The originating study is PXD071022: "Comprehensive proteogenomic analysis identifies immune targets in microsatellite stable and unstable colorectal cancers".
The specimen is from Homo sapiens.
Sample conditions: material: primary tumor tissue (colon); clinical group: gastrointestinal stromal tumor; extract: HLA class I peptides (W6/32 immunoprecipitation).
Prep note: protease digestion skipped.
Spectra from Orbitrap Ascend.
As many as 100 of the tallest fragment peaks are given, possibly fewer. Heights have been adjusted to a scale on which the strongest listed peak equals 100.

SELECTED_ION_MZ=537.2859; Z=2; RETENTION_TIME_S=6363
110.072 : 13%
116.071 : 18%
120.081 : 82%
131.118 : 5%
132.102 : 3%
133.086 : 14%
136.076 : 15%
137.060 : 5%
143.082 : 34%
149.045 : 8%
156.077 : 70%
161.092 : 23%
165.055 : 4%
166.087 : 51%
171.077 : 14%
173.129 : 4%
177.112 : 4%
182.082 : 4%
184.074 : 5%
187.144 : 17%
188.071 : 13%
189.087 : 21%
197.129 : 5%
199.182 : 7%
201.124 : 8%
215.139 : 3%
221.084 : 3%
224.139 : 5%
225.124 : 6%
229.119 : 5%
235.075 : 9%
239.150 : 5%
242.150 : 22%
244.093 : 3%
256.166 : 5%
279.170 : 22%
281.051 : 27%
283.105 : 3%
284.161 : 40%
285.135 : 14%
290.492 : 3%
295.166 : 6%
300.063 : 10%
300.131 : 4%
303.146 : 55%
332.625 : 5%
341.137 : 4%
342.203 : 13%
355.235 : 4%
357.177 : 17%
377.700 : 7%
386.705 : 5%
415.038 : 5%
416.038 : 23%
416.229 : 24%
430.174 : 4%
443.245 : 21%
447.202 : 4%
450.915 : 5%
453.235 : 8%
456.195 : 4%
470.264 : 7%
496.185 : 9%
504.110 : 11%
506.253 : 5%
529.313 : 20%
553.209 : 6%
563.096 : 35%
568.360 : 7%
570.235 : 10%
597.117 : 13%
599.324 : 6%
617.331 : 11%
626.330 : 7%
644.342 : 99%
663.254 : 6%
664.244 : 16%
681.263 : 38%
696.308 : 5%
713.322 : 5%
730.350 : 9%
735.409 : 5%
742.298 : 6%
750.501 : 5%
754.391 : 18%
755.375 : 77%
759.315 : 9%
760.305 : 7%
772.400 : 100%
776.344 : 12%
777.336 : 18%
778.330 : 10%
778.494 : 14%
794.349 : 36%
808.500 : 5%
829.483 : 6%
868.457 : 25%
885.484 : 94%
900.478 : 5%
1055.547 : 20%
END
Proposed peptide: STLQDLLFH, very high, 99%
Calculated mass: 1072.5553 Da; Precursor error: +1.8 ppm; Intensity explained: 56%; Bonds covered: 7 of 8
Peaks accounted for:
* 110.072 = imm. H
* 120.081 = imm. F
* 156.077 = y1
* 161.092 = a2
* 171.077 = b2-H2O
* 187.144 = internal-TL-CO
* 189.087 = b2
* 197.129 = internal-TL-H2O
* 201.124 = internal-DL-CO
* 215.139 = internal-TL
* 229.119 = internal-DL
* 242.150 = internal-LQ
* 244.093 = internal-QD
* 284.161 = b3-H2O
* 285.135 = y2-H2O
* 303.146 = y2
* 342.203 = internal-DLL
* 357.177 = internal-LQD
* 377.700 = y6-H2O++
* 386.705 = y6++
* 416.229 = y3
* 443.245 = y7++
* 470.264 = internal-LQDL
* 529.313 = y4
* 626.330 = y5-H2O
* 644.342 = y5
* 755.375 = y6-NH3
* 772.400 = y6
* 868.457 = y7-NH3
* 885.484 = y7
* 900.478 = b8-H2O